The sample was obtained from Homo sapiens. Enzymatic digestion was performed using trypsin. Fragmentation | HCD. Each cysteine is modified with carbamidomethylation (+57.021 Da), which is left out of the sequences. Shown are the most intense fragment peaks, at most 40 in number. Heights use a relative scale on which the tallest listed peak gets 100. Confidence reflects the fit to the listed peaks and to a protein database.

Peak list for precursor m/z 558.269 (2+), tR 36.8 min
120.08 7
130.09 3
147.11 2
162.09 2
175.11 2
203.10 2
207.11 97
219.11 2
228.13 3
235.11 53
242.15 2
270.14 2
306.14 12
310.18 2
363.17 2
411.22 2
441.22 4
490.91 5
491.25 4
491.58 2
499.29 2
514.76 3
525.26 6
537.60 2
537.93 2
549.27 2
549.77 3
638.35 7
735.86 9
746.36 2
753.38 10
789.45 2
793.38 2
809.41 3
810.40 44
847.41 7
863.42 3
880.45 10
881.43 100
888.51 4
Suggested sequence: SFAGN[Deamidated]LNTYK
Confidence in the match: 0.99
PTMs: deamidation on N5
Formula: C50H74N12O17
Theoretical neutral mass: 1114.5295 Da
Intensity explained: 85%
Bond coverage: 9 of 9
Neutral mass: 1114.523 Da
Residues whose order the peaks leave open: none
Annotated peaks: 120.08 imm. F | 130.09 y1-NH3 | 147.11 y1 | 207.11 a2 | 219.11 internal FA | 228.13 internal LN | 235.11 b2 | 306.14 b3 | 310.18 y2 | 363.17 b4 | 411.22 y3 | 441.22 y8 2+ | 514.76 y9 2+ | 525.26 y4 | 549.27 p-H2O 2+ | 549.77 p-H2O 2+ iso1 | 638.35 y5 | 753.38 y6 | 810.40 y7 | 863.42 y8-H2O | 881.43 y8